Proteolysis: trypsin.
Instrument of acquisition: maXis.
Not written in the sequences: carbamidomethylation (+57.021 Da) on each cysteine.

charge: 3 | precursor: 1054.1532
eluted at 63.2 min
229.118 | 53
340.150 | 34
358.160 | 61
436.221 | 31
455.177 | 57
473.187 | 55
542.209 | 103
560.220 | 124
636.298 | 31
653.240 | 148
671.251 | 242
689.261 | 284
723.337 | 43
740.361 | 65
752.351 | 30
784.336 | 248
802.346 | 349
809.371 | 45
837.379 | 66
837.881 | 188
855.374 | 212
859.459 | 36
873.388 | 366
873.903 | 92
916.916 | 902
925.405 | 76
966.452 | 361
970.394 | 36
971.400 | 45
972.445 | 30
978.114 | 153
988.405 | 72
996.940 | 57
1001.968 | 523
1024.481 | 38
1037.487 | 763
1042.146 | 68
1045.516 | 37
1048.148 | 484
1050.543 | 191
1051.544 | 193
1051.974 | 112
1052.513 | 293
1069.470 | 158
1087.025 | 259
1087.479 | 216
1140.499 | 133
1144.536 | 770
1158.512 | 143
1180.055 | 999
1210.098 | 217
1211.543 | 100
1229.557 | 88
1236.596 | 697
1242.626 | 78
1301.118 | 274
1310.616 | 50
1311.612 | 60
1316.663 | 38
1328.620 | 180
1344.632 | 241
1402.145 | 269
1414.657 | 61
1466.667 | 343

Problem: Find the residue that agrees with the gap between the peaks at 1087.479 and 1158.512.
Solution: Between the peaks lies a gap of 71.033, matching alanine (A), for which the residue mass is 71.037.

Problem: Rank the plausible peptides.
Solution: EVEDSELADVAAVSAGNNHEVGSMIAEAMSK, probability 99%

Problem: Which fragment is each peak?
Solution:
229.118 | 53 b2
340.150 | 34 b3-H2O
358.160 | 61 b3
436.221 | 31 y4
455.177 | 57 b4-H2O
473.187 | 55 b4
542.209 | 103 b5-H2O
560.220 | 124 b5
636.298 | 31 y6
653.240 | 148 ?
671.251 | 242 b6-H2O
689.261 | 284 b6
723.337 | 43 ?
740.361 | 65 ?
752.351 | 30 y14 2+
784.336 | 248 b7-H2O
802.346 | 349 b7
809.371 | 45 y15 2+
837.379 | 66 ?
837.881 | 188 y16 2+
855.374 | 212 b8-H2O
859.459 | 36 ?
873.388 | 366 b8
873.903 | 92 ?
916.916 | 902 y18 2+
925.405 | 76 ?
966.452 | 361 y19 2+
970.394 | 36 b9-H2O
971.400 | 45 b9-H2O isotope
972.445 | 30 ?
978.114 | 153 y29 3+
988.405 | 72 b9
996.940 | 57 ?
1001.968 | 523 y20 2+
1024.481 | 38 y10
1037.487 | 763 y21 2+
1042.146 | 68 ?
1045.516 | 37 ?
1048.148 | 484 prec-H2O 3+
1050.543 | 191 ?
1051.544 | 193 ?
1051.974 | 112 ?
1052.513 | 293 ?
1069.470 | 158 b10-H2O
1087.025 | 259 y22 2+
1087.479 | 216 b10
1140.499 | 133 b11-H2O
1144.536 | 770 y23 2+
1158.512 | 143 b11
1180.055 | 999 y24 2+
1210.098 | 217 ?
1211.543 | 100 b12-H2O
1229.557 | 88 b12
1236.596 | 697 y25 2+
1242.626 | 78 ?
1301.118 | 274 y26 2+
1310.616 | 50 b13-H2O
1311.612 | 60 b13-H2O isotope
1316.663 | 38 ?
1328.620 | 180 b13
1344.632 | 241 y27 2+
1402.145 | 269 y28 2+
1414.657 | 61 ?
1466.667 | 343 y29 2+